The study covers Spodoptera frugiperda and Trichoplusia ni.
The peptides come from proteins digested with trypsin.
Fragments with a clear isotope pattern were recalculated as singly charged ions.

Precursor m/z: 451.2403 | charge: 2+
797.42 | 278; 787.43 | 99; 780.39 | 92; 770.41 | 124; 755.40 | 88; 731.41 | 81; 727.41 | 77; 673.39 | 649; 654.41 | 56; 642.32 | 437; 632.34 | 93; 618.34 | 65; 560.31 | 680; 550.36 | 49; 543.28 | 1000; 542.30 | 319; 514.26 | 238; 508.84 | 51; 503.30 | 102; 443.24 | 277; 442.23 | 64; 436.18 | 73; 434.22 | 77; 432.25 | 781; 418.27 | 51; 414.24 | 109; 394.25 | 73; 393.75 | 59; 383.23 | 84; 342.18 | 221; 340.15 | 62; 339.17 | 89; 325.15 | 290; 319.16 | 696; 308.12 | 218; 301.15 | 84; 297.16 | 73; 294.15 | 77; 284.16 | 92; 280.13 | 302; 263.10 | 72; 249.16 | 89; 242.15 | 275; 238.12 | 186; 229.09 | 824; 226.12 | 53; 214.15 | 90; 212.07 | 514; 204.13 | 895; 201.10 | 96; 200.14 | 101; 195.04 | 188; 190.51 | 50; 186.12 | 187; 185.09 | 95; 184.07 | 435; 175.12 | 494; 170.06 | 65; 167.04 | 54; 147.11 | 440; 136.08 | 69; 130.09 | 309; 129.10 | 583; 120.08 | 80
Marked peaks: 147.11 = y1 +K; 204.13 = y2 +G; 319.16 = y3 +D; 432.25 = y4 +I; 560.31 = y5 +Q; 673.39 = y6 +I; 787.43 = y7 +N; 229.09 = b2 +NN; 342.18 = b3 +I; 129.10 = y1-18; 130.09 = y1-17; 186.12 = y2-18; 301.15 = y3-18; 414.24 = y4-18; 542.30 = y5-18; 543.28 = y5-17; 212.07 = b2-17; 325.15 = b3-17; 201.10 = a2; 214.15 = internal IQ-28; 242.15 = internal IQ
Best match: NNIQIDGK
Conf.: 0.99
Runners-up: none
Molecular formula: C37H64N12O14
Explained intensity: 62%
Cleavages seen: 7 of 7
Neutral mass: 900.466 Da